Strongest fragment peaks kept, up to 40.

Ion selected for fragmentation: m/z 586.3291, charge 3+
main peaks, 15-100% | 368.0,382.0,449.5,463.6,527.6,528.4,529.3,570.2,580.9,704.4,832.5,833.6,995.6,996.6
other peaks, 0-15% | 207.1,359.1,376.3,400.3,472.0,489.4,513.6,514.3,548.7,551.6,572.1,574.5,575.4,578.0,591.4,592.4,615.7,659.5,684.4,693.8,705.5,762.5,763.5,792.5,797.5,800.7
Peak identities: 591.4 y(5); 704.4 y(6); 832.5 y(7); 995.6 y(8); 615.7 y(10)++; 400.3 b(2); 762.5 b(5); 382.0 b(5)++; 463.6 b(6)++; 527.6 b(7)++; 376.3 y(3)-NH3; 489.4 y(8)-H2O++
Call: [TMT6plex]-AVQPHYQLPTAFR
Confidence: 0.99
Chemical formula: C79[13C]4H126N21[15N]O20
Calculated monoisotopic mass: 1755.9623 Da
Bonds covered: 6 of 12
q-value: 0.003
Source protein: Xaa-Arg dipeptidase (PM20D2, Q8IYS1)
Species: Homo sapiens
Specificity: one end was not made by the enzyme
Order not fixed by the main ion series: A1-V2, P4-H5, P9-R13

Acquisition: This one is from Homo sapiens. Sample conditions: run type: fraction series; strain: Jurkat; material: cells; health: T-cell acute lymphoblastic leukemia cell line; time: 4 hours; tmt channels: vehicle (DMSO) x3, ALV1 1 µM, ALV2 1 µM; fraction: 22. The proteins were cleaved with trypsin. Instrument: Orbitrap Fusion Lumos, CID. Fragment m/z values are accurate only to about 0.5.